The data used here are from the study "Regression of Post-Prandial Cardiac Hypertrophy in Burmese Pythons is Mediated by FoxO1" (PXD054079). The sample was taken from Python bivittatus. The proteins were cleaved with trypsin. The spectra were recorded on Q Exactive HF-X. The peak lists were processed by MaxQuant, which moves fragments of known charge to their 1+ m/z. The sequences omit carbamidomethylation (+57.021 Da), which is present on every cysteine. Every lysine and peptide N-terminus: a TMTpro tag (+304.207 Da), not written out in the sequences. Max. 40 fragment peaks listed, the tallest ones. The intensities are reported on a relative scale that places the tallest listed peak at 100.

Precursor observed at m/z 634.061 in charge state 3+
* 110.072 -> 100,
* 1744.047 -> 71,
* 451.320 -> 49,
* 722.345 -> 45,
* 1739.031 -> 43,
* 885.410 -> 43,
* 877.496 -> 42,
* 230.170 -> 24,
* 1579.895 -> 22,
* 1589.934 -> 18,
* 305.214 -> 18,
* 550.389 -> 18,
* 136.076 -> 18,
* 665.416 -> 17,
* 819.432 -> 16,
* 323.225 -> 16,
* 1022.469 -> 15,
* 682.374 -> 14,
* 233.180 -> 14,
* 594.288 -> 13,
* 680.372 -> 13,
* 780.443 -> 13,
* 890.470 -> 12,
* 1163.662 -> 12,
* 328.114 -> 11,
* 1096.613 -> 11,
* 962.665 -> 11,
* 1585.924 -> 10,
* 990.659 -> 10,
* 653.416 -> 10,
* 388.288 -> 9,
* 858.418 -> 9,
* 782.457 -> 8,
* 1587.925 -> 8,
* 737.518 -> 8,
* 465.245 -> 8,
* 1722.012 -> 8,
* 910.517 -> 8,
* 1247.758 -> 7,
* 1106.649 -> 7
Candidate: KGPVQETTK
Assignment confidence: highly likely
Competing matches: n/a
PTMs: only the fixed ones; Monoisotopic mass: 1899.1611 Da; Intensity explained: 18%; Source protein: DmX-like protein 1 isoform X1 (DMXL1, A0A9F3QSP6); Position in protein: 2264-2272; Organism: Python bivittatus; Stretches of unproven order: P3-V4
Ions assigned: y1 (451.320) | y3 (653.416) | y4 (782.457) | y5 (910.517) | y7 (1106.649) | y8 (1163.662) | b1 (737.518) | b4 (990.659) | b6 (1247.758) | a4 (962.665) | tag ion (305.214)